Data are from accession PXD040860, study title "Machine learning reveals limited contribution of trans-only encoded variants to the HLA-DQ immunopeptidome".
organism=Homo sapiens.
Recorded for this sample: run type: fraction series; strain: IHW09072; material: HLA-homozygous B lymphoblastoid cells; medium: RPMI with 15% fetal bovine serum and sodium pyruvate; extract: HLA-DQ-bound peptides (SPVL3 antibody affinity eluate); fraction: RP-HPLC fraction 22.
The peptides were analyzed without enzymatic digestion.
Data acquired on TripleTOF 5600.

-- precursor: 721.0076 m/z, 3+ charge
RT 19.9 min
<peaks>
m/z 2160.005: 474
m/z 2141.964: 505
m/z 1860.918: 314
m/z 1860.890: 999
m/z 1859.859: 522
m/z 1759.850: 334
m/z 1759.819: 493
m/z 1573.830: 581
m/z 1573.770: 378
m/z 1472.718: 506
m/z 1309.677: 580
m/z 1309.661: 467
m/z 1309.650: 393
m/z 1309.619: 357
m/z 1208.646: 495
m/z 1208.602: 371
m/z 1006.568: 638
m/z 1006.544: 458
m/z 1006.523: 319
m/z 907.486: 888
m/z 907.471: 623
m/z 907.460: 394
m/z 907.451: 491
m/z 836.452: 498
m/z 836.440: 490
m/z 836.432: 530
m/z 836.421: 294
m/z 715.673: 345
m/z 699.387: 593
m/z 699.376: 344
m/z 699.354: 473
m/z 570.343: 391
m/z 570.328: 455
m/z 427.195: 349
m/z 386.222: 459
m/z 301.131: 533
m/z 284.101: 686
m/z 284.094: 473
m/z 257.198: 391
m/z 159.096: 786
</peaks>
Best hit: WNTGETYTCVVAHEALPNR [0.99]
Mods: none; Chemical formula: C94H141N27O30S; Precursor mass error: -2.2 ppm; Intensity explained: 36%; Bonds covered: 12 of 18; Protein: Immunoglobulin heavy constant mu (IGHM, P01871); Organism: Homo sapiens; Neutral mass: 2160.001 Da
Peak identities: [(284.101, "b2-NH3"), (301.131, "b2"), (386.222, "y3"), (570.343, "y5"), (699.376, "y6"), (836.440, "y7"), (907.471, "y8"), (1006.544, "y9"), (1208.602, "y11"), (1309.661, "y12"), (1472.718, "y13"), (1573.770, "y14"), (1759.850, "y16"), (1860.890, "y17")]